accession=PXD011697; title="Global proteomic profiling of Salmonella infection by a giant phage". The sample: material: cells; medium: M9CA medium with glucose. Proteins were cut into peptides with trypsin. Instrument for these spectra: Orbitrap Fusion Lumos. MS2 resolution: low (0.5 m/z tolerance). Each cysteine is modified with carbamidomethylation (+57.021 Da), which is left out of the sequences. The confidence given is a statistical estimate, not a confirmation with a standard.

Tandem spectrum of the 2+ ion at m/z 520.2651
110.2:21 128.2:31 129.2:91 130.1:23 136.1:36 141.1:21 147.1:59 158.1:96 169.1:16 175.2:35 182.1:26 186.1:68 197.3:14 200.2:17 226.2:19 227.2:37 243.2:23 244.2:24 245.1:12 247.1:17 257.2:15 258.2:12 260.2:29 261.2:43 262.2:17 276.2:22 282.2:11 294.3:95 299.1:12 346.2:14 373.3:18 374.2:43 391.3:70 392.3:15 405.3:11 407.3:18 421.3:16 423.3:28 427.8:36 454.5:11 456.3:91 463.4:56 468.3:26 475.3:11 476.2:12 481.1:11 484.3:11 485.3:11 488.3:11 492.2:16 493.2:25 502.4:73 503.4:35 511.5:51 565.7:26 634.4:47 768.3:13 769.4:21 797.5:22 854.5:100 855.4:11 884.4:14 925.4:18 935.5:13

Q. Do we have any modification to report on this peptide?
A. Negative.

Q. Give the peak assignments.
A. 147.1: y1 | 294.3: y2 | 391.3: y3 | 260.2: y4 2+ | 634.4: y5 | 797.5: y6 | 854.5: y7 | 427.8: y7 2+ | 925.4: y8 | 463.4: y8 2+ | 186.1: b2 | 243.2: b3 | 129.2: y1-H2O | 276.2: y2-H2O | 373.3: y3-H2O | 169.1: b2-NH3 | 226.2: b3-NH3 | 158.1: a2 | 511.5: p-H2O 2+ | 136.1: immonium Y | 392.3: y3 isotope | 855.4: y7 isotope

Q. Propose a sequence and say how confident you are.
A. NAGYDKPFK [99%]

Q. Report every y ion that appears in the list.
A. y1, y2, y3, y4, y5, y6, y7 and y8.

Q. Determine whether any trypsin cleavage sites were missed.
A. Zero missed sites.